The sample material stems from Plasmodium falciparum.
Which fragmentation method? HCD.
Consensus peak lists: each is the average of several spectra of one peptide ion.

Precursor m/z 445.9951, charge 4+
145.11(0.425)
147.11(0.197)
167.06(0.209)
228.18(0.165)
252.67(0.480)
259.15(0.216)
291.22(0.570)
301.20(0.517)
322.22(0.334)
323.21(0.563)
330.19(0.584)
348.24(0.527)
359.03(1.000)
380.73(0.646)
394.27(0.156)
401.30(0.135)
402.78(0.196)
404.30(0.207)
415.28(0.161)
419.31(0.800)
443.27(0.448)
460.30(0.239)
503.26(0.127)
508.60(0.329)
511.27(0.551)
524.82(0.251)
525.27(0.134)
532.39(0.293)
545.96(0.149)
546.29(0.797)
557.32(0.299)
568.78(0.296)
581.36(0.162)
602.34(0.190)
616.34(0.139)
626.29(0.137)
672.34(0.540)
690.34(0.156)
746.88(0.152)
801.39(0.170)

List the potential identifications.
[iTRAQ4plex]-IK[iTRAQ4plex]DDEC[Carbamidomethyl]IDRGK[iTRAQ4plex]
Confidence: confident, 99%

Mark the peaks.
| m/z | ion |
|---|---|
| 145.11 | tag ion |
| 252.67 | y3(2+) |
| 291.22 | y1 |
| 323.21 | b3(2+) |
| 348.24 | y2 |
| 380.73 | b4(2+) |
| 503.26 | int K[iTRAQ4plex]DD |
| 508.60 | y10(3+) |
| 511.27 | y7(2+) |
| 525.27 | b6(2+) |
| 568.78 | y8(2+) |
| 602.34 | y4-17 |
| 626.29 | y9(2+) |

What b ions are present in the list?
b3, b4 and b6.

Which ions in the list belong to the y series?
y1, y2, y3, y7, y8, y9 and y10.

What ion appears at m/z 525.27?
That's b6(2+) at m/z 525.27, in other words the first 6 residues (IKDDEC), charge 2+.